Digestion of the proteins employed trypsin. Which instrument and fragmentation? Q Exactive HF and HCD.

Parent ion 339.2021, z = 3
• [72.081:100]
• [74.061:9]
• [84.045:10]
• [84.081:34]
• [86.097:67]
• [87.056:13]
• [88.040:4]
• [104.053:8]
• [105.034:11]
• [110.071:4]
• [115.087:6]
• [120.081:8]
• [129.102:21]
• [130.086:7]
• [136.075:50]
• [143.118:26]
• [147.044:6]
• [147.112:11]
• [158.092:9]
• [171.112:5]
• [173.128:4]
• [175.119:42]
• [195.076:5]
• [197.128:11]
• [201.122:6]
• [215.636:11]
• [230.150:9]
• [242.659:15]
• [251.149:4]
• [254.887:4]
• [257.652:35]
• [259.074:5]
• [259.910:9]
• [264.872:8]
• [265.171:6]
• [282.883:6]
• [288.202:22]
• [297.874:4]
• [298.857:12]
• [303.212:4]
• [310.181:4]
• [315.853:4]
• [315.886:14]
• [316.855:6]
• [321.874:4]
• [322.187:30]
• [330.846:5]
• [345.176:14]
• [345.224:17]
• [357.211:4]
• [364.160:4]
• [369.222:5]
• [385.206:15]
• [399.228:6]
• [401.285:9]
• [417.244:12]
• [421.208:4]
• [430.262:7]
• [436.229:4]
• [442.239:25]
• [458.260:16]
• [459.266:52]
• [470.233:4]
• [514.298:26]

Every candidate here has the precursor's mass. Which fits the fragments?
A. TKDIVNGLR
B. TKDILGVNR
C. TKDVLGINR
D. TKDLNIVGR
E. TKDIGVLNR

TKDIVNGLR, candidate A.

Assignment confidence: 0.99
Peak identities:
72.081  immonium V
74.061  a1
84.081  immonium K-NH3
86.097  immonium L/I
87.056  immonium N
88.040  immonium D
143.118  int GL-CO
158.092  y1-NH3
171.112  int GL
175.119  y1
230.150  b2
288.202  y2
345.176  b3
345.224  y3
357.211  int KDI
430.262  a4
442.239  y4-NH3
458.260  b4
459.266  y4